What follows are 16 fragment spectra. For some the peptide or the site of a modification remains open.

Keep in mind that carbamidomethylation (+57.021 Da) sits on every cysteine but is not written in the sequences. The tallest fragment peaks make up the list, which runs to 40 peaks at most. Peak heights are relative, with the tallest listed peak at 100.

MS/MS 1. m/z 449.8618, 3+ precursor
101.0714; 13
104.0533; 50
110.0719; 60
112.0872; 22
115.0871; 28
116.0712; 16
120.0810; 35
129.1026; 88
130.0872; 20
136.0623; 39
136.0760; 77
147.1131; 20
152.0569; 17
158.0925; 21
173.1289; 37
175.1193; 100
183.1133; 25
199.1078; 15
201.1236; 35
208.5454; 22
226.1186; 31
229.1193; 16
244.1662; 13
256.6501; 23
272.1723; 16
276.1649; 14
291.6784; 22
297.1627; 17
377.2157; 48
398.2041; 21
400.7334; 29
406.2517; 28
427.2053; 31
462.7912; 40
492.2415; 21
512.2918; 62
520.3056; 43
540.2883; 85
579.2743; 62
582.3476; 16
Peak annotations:
ion	m/z
immonium M	104.0533
immonium R-NH3	112.0872
y1-NH3	158.0925
y1	175.1193
y2	276.1649
y3	377.2157
b5-H3PO4	427.2053
y4	492.2415
b6-H3PO4	540.2883
y5	579.2743
Ranked matches:
* SRGGS[+79.9663]LMSDTTR (uncertain)
* S[+79.9663]RGGSLMSDTTR (outside chance)

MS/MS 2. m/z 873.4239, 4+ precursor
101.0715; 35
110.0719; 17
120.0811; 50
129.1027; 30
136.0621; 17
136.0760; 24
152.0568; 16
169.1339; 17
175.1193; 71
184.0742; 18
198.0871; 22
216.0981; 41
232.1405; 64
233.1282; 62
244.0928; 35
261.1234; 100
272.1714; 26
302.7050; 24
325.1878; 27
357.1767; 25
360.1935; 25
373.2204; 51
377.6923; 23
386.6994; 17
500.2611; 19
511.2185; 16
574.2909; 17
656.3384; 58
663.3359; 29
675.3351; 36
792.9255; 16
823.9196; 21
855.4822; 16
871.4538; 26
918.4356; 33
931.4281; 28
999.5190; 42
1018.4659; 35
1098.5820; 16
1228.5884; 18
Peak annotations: none made
Ranked matches: unassigned

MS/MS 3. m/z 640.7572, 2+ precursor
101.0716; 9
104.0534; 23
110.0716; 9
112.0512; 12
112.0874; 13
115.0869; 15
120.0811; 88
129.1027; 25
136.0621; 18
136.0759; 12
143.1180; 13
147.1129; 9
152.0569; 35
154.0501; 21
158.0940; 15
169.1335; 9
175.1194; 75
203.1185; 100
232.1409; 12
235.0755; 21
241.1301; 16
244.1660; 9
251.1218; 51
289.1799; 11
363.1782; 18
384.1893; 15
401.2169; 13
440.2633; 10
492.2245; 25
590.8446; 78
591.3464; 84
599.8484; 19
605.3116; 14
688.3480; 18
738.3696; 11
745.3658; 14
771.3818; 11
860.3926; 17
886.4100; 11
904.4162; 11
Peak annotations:
ion	m/z
immonium M	104.0534
immonium R-NH3	112.0874
immonium F	120.0811
y1-NH3	158.0940
y1	175.1194
y2	232.1409
a2	251.1218
y3	363.1782
y4	492.2245
y5	605.3116
y6-H3PO4	688.3480
y8-H3PO4	904.4162
Ranked matches:
* FMDTT[+79.9663]IEMGR (favoured)
* FMDT[+79.9663]TIEMGR (outside chance)

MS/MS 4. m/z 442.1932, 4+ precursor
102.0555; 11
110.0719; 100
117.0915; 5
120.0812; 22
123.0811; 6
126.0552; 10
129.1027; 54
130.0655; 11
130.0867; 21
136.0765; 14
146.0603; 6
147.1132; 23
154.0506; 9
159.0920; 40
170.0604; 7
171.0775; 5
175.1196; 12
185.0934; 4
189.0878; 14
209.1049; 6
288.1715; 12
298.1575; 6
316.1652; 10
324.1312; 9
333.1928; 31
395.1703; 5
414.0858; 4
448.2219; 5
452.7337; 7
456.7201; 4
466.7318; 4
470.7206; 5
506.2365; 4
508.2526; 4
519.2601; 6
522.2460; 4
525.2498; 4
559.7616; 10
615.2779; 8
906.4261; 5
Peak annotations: none made
Ranked matches: no peptide assigned

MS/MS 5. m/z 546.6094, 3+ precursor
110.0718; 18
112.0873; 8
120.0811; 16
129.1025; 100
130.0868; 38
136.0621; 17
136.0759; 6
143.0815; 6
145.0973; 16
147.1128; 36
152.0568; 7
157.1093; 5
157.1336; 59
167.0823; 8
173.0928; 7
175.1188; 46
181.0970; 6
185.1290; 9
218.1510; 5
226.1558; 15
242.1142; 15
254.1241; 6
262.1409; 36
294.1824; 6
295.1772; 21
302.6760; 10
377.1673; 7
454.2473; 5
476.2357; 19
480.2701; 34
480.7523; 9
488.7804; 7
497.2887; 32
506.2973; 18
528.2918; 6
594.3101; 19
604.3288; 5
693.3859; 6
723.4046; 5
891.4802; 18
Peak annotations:
ion	m/z
y1-H2O	129.1025
y1-NH3	130.0868
a2	145.0973
y1	147.1128
b2	173.0928
b3-H3PO4	242.1142
y2	262.1409
y3	377.1673
y4	476.2357
y10-H2O++	528.2918
y5	604.3288
Ranked matches:
* TAS[+79.9663]PKPGTTIKVDDK (favoured)
* TASPKPGT[+79.9663]TIKVDDK (outside chance)
* T[+79.9663]ASPKPGTTIKVDDK (outside chance)
* TASPKPGTT[+79.9663]IKVDDK (outside chance)

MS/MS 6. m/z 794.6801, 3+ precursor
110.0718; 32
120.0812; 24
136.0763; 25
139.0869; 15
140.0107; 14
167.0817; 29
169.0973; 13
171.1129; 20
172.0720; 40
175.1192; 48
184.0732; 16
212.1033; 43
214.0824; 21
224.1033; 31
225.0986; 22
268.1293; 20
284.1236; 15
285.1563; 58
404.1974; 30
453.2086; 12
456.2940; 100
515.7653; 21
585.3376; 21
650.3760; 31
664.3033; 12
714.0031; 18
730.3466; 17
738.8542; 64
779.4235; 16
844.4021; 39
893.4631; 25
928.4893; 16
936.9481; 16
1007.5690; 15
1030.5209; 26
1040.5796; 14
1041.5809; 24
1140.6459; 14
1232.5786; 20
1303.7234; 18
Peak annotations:
ion	m/z
immonium H	110.0718
immonium F	120.0812
int(AP)	169.0973
y1	175.1192
int(PN)	212.1033
b3-H3PO4	214.0824
y4	456.2940
y9++	515.7653
y6	650.3760
y13-NH3++	730.3466
y13++	738.8542
y7	779.4235
y15++	844.4021
y8	893.4631
y18++	936.9481
y9	1030.5209
y11	1232.5786
Ranked matches:
* SGS[+79.9663]PTGGAPNPFSDHNEGHPALR (probable)
* S[+79.9663]GSPTGGAPNPFSDHNEGHPALR (outside chance)
Calculated mass: 2381.0186 Da
Share of listed intensity explained: 53%

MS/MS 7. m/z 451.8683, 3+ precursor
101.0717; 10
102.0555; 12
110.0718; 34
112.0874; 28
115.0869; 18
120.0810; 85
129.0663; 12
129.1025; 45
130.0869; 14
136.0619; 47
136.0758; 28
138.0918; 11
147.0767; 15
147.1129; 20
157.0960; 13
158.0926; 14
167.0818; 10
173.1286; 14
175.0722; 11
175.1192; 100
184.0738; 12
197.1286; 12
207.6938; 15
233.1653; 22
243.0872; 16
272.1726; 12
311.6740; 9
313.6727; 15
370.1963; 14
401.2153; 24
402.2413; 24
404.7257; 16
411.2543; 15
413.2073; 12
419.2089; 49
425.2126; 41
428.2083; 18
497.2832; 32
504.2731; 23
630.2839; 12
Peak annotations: none made
Ranked matches: unknown

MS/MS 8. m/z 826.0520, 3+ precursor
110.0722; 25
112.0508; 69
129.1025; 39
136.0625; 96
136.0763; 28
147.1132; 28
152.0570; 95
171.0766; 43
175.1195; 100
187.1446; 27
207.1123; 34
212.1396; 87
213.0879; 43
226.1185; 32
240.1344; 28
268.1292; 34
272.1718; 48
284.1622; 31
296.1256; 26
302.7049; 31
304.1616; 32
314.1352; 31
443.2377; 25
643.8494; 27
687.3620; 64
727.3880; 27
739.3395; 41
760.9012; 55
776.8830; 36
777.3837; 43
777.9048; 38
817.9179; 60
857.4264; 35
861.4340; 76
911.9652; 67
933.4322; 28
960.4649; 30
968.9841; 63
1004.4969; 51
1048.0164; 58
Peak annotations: none made
Ranked matches: no reliable match

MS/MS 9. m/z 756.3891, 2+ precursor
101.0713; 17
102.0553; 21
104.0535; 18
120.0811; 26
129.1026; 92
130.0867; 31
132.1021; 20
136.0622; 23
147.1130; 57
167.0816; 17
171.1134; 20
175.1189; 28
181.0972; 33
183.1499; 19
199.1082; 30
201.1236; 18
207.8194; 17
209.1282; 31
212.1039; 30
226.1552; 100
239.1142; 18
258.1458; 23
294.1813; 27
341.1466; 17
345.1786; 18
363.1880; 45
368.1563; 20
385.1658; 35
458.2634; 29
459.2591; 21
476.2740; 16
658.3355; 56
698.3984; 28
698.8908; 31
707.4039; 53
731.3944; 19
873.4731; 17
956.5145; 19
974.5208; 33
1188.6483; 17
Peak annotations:
ion	m/z
immonium E	102.0553
y1-H2O	129.1026
y1-NH3	130.0867
y1	147.1130
int(PT-CO)	171.1134
int(PT-H2O)	181.0972
int(PT)	199.1082
int(IS)	201.1236
b2-NH3	209.1282
b2	226.1552
y2-H2O	258.1458
y3-H2O	345.1786
y3	363.1880
y4-H2O	458.2634
y4-NH3	459.2591
y4	476.2740
precursor-H3PO4++	707.4039
y7-H3PO4	731.3944
y9-H3PO4	873.4731
y10-H3PO4	974.5208
y12-H3PO4	1188.6483
Ranked matches:
* KPTITAAS[+79.9663]SVISEK (uncertain)
* KPTITAASS[+79.9663]VISEK (uncertain)

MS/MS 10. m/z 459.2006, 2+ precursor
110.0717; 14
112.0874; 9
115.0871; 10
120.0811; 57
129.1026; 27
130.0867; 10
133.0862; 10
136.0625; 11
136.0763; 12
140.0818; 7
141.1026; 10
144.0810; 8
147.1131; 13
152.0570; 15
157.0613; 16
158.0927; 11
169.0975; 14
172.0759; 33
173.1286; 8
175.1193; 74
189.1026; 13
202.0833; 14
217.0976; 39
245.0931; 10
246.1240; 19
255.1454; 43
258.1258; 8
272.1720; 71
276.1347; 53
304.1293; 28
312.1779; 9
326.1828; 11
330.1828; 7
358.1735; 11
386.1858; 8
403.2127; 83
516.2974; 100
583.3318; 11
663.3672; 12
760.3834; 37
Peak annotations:
ion	m/z
immonium R-NH3	112.0874
immonium F	120.0811
b2-H3PO4	157.0613
y1-NH3	158.0927
y1	175.1193
y2-NH3	255.1454
y2	272.1720
b3-H3PO4	304.1293
y3-NH3	386.1858
y3	403.2127
y4	516.2974
y5	663.3672
Ranked matches:
* SS[+79.9663]FLMPR (favoured)
* S[+79.9663]SFLMPR (outside chance)

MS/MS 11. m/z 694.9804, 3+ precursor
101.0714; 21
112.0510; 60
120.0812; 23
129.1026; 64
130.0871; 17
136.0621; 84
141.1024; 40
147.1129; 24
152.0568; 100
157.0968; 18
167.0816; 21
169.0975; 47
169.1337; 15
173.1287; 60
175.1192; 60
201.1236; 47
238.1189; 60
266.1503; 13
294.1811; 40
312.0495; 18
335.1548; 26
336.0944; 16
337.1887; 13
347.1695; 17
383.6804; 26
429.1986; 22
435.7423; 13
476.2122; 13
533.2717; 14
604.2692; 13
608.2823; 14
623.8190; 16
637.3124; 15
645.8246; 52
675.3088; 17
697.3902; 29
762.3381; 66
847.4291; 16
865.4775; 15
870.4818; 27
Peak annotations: none made
Ranked matches: not identified

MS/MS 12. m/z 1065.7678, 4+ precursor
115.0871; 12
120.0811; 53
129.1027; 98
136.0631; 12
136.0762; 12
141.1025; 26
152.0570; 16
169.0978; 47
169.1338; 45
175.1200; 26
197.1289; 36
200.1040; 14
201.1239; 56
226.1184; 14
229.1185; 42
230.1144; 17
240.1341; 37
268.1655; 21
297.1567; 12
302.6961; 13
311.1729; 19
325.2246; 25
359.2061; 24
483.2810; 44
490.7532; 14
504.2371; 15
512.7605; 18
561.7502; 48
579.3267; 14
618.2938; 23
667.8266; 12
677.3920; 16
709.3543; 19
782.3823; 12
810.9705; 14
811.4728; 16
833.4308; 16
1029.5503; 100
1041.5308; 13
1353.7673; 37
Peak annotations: none made
Ranked matches: not identified

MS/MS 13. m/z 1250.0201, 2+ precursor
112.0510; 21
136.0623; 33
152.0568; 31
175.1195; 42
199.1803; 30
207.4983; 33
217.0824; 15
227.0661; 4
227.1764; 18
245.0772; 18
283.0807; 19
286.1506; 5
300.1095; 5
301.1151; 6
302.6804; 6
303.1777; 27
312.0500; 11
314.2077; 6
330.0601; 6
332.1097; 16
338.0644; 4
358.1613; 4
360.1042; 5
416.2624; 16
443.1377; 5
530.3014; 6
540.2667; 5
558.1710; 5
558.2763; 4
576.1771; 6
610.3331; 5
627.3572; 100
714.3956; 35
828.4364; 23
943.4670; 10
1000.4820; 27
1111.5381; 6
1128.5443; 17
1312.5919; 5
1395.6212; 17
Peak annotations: none made
Ranked matches: no confident match

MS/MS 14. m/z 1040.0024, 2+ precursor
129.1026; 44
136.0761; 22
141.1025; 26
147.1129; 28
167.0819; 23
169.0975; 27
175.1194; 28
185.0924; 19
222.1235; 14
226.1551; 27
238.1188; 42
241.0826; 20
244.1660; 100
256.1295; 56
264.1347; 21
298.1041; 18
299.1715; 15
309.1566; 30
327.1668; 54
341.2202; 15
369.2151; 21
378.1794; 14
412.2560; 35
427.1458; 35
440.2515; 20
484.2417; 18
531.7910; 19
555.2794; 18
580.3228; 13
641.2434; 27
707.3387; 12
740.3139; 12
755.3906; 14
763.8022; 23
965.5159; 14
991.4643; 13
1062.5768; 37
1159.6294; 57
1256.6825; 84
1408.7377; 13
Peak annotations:
ion	m/z
immonium Y	136.0761
a2	141.1025
int(PS-H2O)	167.0819
b2	169.0975
y1	175.1194
int(PS)	185.0924
b3-H2O	238.1188
b3	256.1295
a4	299.1715
b4-H2O	309.1566
b4	327.1668
int(PSAI)	369.2151
a5	412.2560
b5	440.2515
int(PSAID)	484.2417
y9++	531.7910
b6	555.2794
y10++	580.3228
y6	755.3906
y8	965.5159
y9	1062.5768
y10	1159.6294
y11	1256.6825
Ranked matches:
* APSAIDTS[+79.9663]PPPPIYAQFAR (probable)
* APSAIDT[+79.9663]SPPPPIYAQFAR (outside chance)
Calculated mass: 2077.9874 Da
Share of listed intensity explained: 61%

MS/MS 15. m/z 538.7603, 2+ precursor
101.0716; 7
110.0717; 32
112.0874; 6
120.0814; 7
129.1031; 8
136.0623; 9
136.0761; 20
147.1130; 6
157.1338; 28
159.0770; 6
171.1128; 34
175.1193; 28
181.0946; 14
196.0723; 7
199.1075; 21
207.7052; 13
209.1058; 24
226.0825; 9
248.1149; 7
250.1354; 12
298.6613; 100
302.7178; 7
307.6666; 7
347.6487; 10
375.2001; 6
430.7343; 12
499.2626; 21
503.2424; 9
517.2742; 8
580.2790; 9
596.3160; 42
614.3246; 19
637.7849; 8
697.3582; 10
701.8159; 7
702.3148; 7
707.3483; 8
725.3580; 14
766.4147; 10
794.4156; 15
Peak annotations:
ion	m/z
immonium R-NH3	112.0874
a2	157.1338
int(TG)	159.0770
int(PT-CO)	171.1128
y1	175.1193
int(PT-H2O)	181.0946
int(PT)	199.1075
y5-H2O++	250.1354
y6-H2O++	298.6613
y6++	307.6666
y5-H2O	499.2626
y9++	503.2424
y5	517.2742
y6-H2O	596.3160
y6	614.3246
y7-H3PO4	697.3582
y8-H3PO4	794.4156
Ranked matches:
* ALPT[+79.9663]PPTGSR (favoured)
* ALPTPPTGS[+79.9663]R (outside chance)
* ALPTPPT[+79.9663]GSR (outside chance)

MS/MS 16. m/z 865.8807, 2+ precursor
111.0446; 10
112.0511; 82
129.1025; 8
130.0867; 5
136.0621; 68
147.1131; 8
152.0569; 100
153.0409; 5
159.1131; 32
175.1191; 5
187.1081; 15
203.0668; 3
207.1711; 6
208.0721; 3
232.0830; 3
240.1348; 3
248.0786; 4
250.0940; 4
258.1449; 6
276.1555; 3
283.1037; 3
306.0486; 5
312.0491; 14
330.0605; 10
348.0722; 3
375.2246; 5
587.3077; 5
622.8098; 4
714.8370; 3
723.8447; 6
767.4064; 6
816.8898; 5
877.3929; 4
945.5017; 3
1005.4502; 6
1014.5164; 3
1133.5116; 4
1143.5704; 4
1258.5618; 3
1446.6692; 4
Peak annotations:
ion	m/z
y1-H2O	129.1025
y1-NH3	130.0867
y1	147.1131
a2	159.1131
b2	187.1081
y2-H2O	258.1449
y2	276.1555
y3	375.2246
y5	587.3077
y11-H3PO4++	622.8098
y13-H3PO4++	723.8447
precursor-H3PO4++	816.8898
y8	945.5017
y9-H3PO4	1014.5164
b12-H3PO4	1258.5618
y13-H3PO4	1446.6692
Ranked matches:
* SVSDTES[+79.9663]TTRPDVEK (probable)
Calculated mass: 1729.7408 Da
Share of listed intensity explained: 24%

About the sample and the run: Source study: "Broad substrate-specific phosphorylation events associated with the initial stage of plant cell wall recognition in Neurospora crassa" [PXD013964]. Species: Neurospora crassa. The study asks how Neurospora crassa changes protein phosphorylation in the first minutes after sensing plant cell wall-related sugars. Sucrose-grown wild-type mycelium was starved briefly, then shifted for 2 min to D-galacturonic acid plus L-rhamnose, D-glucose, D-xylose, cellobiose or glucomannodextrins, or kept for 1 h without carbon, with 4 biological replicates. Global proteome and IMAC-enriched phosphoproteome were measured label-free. Measurements were performed with Q Exactive as the instrument.